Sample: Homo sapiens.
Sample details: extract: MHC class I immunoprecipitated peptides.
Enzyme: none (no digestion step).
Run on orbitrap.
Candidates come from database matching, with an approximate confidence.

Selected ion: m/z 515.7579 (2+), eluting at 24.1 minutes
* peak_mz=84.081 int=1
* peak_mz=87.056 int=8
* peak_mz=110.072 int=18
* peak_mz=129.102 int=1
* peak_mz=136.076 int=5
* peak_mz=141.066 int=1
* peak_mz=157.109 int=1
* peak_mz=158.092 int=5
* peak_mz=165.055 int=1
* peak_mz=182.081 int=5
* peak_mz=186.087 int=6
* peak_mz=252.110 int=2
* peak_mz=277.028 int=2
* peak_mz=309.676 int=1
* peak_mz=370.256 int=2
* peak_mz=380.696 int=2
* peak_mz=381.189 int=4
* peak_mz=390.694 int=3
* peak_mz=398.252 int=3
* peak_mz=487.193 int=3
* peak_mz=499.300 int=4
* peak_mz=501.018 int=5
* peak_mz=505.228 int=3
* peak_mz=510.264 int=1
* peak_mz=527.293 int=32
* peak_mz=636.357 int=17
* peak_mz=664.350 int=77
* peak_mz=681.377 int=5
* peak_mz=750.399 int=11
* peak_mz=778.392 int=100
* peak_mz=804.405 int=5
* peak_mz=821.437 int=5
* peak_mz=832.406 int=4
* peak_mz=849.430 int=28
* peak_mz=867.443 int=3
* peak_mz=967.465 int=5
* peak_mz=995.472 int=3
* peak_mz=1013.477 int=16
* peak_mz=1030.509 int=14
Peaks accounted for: 87.056 is imm. N, 110.072 is imm. H, 136.076 is imm. Y, 158.092 is internal NA-CO, 182.081 is y1, 186.087 is internal NA, 252.110 is internal HN, 370.256 is a3, 380.696 is b6-H2O^2+, 381.189 is b6-NH3^2+, 398.252 is b3, 487.193 is y4-NH3, 499.300 is a4, 510.264 is b4-NH3, 527.293 is b4, 636.357 is a5, 664.350 is b5, 750.399 is a6, 778.392 is b6, 821.437 is a7, 832.406 is b7-NH3, 849.430 is b7, 1030.509 is parent
Top candidate: RQLEHNAY
Est. probability: 99%
Elemental formula: C44H67N15O14
Calculated monoisotopic mass: 1029.4992 Da
Precursor error: +2.0 ppm
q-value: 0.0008
Species: Homo sapiens
Measured neutral mass: 1029.501 Da